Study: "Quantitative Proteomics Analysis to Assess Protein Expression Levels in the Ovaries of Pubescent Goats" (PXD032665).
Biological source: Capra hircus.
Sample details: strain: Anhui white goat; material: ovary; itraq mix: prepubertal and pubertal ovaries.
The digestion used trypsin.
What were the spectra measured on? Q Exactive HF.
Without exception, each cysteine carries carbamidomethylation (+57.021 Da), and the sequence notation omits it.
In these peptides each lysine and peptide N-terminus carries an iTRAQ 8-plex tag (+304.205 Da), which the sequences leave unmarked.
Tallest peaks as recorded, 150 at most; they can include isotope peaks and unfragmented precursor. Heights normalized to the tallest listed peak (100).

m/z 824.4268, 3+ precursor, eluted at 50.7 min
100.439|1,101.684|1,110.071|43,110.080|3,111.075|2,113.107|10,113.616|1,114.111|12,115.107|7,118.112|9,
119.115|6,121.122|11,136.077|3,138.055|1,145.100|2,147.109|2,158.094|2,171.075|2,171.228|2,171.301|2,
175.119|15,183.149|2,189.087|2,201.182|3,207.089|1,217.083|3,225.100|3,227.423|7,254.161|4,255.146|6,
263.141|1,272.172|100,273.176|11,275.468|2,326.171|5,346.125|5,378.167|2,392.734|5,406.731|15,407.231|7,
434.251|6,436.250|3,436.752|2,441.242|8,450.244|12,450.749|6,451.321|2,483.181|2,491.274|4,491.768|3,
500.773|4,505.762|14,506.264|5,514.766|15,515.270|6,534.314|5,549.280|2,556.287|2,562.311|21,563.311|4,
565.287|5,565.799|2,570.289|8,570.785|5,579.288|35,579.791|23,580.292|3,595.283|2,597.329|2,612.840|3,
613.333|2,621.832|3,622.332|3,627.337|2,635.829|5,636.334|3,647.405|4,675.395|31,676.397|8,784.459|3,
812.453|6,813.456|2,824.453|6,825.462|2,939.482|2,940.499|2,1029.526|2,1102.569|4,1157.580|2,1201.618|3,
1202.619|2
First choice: EGALHSEEIVYDLNPLDPR (confident, 99%)
Modifications: only the fixed ones; Formula: C102[13C]7H171N28[15N]O36; Theoretical neutral mass: 2470.2647 Da; Precursor mass error: -2.5 ppm; Share of listed intensity explained: 83%; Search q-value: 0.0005; Protein: Anaphylatoxin-like domain-containing protein (LOC102170693, A0A452FTH7); Order not fixed by the main ion series: V10-Y11, D12-N14, P15-D17
Identified fragments: 272.172 = y2+, 110.071 = immonium H, 579.288 = b8++, 675.395 = b4+, 579.791 = b8++ M+1, 562.311 = b3+, 406.731 = b5++, 514.766 = b7++, 175.119 = y1+, 505.762 = b7-H2O++, 450.244 = b6++, 114.111 = reporter ion, 273.176 = y2+ M+1, 121.122 = reporter ion, 113.107 = reporter ion, 118.112 = reporter ion, 676.397 = b4+ M+1, 570.289 = b8-H2O++, 441.242 = b6-H2O++, 115.107 = reporter ion, 407.231 = b5++ M+1, 255.146 = y2-NH3+, 515.270 = b7++ M+1, 812.453 = b5+, 119.115 = reporter ion, 434.251 = b1+, 450.749 = b6++ M+1, 326.171 = int(PLD), 635.829 = b9++, 346.125 = int(SEE), 506.264 = b7-H2O++ M+1, 534.314 = a3+, 491.274 = b2+, 254.161 = y2-H2O+, 563.311 = b3+ M+1, 580.292 = b8++ M+2, 136.077 = immonium Y, 636.334 = b9++ M+1, 1201.618 = y10+, 784.459 = a5+, 1157.580 = b8+, 813.456 = b5+ M+1, 483.181 = int(HSEE), 378.167 = int(VYD), 939.482 = y8+, 158.094 = y1-NH3+, 597.329 = y5+, 1202.619 = y10+ M+1, 111.075 = immonium H M+1